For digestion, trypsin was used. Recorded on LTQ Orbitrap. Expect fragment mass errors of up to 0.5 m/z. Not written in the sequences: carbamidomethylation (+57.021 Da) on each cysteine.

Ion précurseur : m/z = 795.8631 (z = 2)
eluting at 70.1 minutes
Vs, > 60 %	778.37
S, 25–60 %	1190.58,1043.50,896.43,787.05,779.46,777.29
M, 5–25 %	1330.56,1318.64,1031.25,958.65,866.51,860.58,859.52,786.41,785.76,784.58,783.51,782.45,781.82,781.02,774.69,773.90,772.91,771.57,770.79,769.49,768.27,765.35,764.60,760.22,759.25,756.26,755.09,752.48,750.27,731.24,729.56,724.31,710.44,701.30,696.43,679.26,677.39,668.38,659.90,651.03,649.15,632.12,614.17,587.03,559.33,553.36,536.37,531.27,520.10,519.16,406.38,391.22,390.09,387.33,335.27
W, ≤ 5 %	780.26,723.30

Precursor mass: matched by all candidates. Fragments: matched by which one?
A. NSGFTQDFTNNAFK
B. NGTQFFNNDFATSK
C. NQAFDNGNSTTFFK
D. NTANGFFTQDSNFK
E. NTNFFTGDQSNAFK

B
Matching b and y ions: 2 for A, 12 for B, 0 for C, 2 for D and 2 for E.

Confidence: 99%
Fragment matches: 335.27 = y3, 406.38 = y4, 553.36 = y5, 668.38 = y6, 782.45 = y7, 896.43 = y8, 1043.50 = y9, 1190.58 = y10, 1318.64 = y11, 659.90 = y11++, 710.44 = y12++, 536.37 = y5-NH3, 765.35 = y7-NH3, 651.03 = y11-H2O++, 531.27 = b5-NH3, 677.39 = b6-H2O, 787.05 = precursor-H2O++